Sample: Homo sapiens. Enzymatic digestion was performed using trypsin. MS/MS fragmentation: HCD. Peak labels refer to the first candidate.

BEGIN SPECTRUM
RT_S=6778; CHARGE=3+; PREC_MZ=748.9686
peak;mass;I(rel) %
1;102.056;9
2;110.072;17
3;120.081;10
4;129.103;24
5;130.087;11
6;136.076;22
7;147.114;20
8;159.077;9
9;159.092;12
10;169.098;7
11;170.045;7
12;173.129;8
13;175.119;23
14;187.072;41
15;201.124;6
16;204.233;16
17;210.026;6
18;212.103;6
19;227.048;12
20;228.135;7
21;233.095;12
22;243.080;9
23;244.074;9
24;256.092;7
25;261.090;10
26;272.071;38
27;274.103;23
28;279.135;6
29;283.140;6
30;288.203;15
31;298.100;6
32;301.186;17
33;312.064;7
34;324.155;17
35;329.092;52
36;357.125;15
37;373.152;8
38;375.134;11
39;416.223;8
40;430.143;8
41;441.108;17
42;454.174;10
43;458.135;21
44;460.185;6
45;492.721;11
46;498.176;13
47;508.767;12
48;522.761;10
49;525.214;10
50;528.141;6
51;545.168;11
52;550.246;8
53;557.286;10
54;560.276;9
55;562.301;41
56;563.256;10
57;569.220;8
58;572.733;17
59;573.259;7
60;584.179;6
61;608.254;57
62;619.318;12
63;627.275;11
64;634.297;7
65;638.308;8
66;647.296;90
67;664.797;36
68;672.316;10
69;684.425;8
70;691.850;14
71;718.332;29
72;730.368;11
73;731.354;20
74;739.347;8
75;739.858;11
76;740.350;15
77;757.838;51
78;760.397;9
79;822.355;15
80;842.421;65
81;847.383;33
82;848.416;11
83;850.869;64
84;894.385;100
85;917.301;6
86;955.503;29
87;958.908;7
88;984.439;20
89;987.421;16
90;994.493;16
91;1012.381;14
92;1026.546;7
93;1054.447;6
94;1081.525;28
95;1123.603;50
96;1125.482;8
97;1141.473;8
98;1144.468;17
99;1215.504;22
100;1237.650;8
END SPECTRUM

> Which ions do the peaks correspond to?
175.119 y_1; 550.246 y_5; 647.296 y_6; 324.155 y_6^2+; 718.332 y_7; 847.383 y_8; 984.439 y_9; 492.721 y_9^2+; 1144.468 y_10; 572.733 y_10^2+; 1215.504 y_11; 608.254 y_11^2+; 664.797 y_12^2+; 757.838 y_13^2+; 822.355 y_14^2+; 850.869 y_15^2+; 894.385 y_16^2+; 958.908 y_17^2+; 987.421 y_18^2+; 272.071 b_2; 329.092 b_3; 458.135 b_4; 545.168 b_5; 917.301 b_8; 312.064 b_3-NH3; 441.108 b_4-NH3; 528.141 b_5-NH3; 584.179 b_6-H2O; 1012.381 b_9-H2O; 244.074 a_2; 430.143 a_4; 159.077 GT internal; 169.098 AP internal; 187.072 GE internal; 212.103 PGG internal; 256.092 GES-H2O internal; 274.103 GES internal; 283.140 APGG internal; 298.100 C[Carbamidomethyl]H internal; 373.152 GEW internal; 460.185 SGEW internal; 498.176 AC[Carbamidomethyl]HE internal; 102.056 imm(E); 110.072 imm(H); 159.092 imm(W)

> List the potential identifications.
C[Carbamidomethyl]Q[Ammonia-loss]GESGEWIAC[Carbamidomethyl]HEAPGGTC[Carbamidomethyl]R (prob. 90%)

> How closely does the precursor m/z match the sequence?
The m/z should be 748.9667 in theory, so the error is +2.5 ppm.

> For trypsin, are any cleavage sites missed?
No, none.

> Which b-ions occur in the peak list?
b2, b3, b4, b5 and b8.